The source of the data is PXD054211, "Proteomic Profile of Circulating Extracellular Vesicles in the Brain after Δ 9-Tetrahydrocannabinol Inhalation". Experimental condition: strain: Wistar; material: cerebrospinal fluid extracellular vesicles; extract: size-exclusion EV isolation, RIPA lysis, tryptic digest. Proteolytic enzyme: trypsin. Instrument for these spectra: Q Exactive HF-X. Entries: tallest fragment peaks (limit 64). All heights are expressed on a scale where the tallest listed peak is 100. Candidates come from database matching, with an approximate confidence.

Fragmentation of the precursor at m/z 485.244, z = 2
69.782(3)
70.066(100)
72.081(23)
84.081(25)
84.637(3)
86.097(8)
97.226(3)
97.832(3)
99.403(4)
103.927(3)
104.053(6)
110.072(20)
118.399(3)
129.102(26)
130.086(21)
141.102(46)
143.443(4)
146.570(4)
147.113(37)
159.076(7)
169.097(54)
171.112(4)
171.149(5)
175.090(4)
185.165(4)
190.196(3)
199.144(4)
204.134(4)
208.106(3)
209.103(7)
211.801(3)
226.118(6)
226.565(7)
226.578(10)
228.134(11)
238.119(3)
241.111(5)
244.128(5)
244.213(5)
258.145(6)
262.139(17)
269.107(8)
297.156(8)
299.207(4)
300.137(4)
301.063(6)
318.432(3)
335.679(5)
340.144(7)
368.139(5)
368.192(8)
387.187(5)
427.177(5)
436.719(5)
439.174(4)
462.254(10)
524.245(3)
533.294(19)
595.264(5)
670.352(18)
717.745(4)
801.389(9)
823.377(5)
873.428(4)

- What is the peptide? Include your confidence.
  PAMHASLDK
Match probability: 0.99

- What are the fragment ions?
  147.11 y1 +K, 262.14 y2 +D, 462.25 y4 +SL, 533.29 y5 +A, 670.35 y6 +H, 335.68 y6++, 801.39 y7 +M, 436.72 y8++ +A, 169.10 b2 +PA, 300.14 b3 +M, 595.26 b6 +HAS, 823.38 b8 +LD, 129.10 y1-H2O, 130.09 y1-NH3, 244.13 y2-H2O, 258.15 y5-H2O++, 141.10 a2, 159.08 int AS, 209.10 int HA, 241.11 int MH-CO, 269.11 int MH, 340.14 int AMH, 387.19 int ASLD, 427.18 int MHAS, 70.07 P immonium, 84.08 K-NH3 immonium, 86.10 L/I immonium, 104.05 M immonium, 110.07 H immonium